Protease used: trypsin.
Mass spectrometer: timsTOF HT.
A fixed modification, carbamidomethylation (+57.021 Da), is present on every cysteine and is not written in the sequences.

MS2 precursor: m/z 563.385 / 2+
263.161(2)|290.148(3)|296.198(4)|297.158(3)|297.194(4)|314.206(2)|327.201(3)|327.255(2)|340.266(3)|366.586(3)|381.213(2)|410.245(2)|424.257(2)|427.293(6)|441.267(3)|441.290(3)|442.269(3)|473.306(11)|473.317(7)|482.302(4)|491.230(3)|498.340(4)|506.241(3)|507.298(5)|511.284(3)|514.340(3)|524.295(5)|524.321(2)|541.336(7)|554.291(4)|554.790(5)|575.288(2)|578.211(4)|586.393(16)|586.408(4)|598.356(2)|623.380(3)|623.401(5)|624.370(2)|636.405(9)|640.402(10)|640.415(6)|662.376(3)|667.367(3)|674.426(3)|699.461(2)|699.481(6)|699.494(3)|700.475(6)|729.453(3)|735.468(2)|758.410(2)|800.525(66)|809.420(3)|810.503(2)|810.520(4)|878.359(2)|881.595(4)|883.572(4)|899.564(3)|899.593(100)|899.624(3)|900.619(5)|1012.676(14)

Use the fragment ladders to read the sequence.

Precursor m/z = 563.385, charge = 2+, neutral mass = 1124.755 Da.

y series, read from the C-terminus, starting from water plus a proton (19.018):
y? 473.306: +454.288 = an unresolved gap
y? 586.393: +113.087 = L/I
y? 699.481: +113.088 = L/I
y? 800.525: +101.044 = T
y? 899.593: +99.068 = V
y? 1012.676: +113.083 = L/I
Last y ion to whole peptide (MH+): 113.09 = L/I

That gives LLVTLL<gap 454.288>; these steps do not settle the rest. Leu and Ile weigh the same, so both are written L.

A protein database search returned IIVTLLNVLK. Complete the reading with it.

454.288: NVLK, 454.290 by calculation
Whole peptide: calculated 1124.753 Da, measured 1124.755.

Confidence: 99%
Peak assignments: y8 899.593, y7 800.525, y5 586.393, y9 1012.676, y4 473.306, y6 699.481, b4 427.293, IVT-H2O internal 296.198, TLLN internal 442.269, LNV internal 327.201, IVT internal 314.206